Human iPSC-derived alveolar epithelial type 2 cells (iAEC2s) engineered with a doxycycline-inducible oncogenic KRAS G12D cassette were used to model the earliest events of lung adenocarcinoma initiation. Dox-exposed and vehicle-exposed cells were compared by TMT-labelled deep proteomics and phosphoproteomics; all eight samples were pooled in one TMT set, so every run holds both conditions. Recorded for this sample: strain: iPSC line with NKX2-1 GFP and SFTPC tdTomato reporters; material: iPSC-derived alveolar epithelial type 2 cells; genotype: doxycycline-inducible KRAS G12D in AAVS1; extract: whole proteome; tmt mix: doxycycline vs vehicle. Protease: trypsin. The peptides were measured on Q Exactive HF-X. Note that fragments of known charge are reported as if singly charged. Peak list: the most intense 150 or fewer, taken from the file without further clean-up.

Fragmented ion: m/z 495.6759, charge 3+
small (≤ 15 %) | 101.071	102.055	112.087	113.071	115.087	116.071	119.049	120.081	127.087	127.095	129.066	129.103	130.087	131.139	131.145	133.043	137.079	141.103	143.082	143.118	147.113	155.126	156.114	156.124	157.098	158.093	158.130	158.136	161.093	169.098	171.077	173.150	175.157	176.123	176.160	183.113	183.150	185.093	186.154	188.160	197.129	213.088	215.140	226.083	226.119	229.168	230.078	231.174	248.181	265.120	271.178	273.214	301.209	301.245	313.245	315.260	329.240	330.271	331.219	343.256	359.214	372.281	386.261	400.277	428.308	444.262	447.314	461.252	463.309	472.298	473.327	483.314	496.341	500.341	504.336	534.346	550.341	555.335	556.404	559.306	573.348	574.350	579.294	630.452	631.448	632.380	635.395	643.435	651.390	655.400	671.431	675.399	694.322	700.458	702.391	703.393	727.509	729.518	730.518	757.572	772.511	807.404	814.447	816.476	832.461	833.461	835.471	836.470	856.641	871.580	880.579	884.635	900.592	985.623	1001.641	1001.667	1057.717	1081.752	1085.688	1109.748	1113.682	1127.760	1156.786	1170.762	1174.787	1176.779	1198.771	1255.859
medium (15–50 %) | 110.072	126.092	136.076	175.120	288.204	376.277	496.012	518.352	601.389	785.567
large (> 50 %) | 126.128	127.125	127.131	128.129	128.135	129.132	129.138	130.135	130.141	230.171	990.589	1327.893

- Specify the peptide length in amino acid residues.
  7 residues in total.

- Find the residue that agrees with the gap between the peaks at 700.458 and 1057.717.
  gap=357.259; residue=lysine (K) with a TMT 6/10/11-plex tag; residue mass=357.258

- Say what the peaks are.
    376.28 y(1) +K[TMT6plex]
  504.34 y(2) +Q
  601.39 y(3) +P
  700.46 y(4) +V
  1057.72 y(5) +K[TMT6plex]
  1156.79 y(6) +V
  329.24 b(1) +[TMT6plex]-V
  428.31 b(2) +V
  785.57 b(3) +K[TMT6plex]
  884.64 b(4) +V
  1109.75 b(6) +PQ
  301.25 a(1)
  757.57 a(3)
  856.64 a(4)
  1081.75 a(6)
  101.07 Q immonium
  230.17 whole tag
  126.13 tag reporter
  127.13 tag reporter
  127.13 tag reporter
  128.13 tag reporter
  128.14 tag reporter
  129.13 tag reporter
  129.14 tag reporter
  130.14 tag reporter
  130.14 tag reporter
  131.14 tag reporter
  131.15 tag reporter
  231.17 whole tag isotope

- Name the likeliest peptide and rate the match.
  #1 [TMT6plex]-VVK[TMT6plex]VPQK[TMT6plex] | 99%

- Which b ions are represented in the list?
  b1, b2, b3, b4 and b6.

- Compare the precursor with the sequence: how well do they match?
  The m/z calculates to 495.6759, so the error is 0.0 ppm.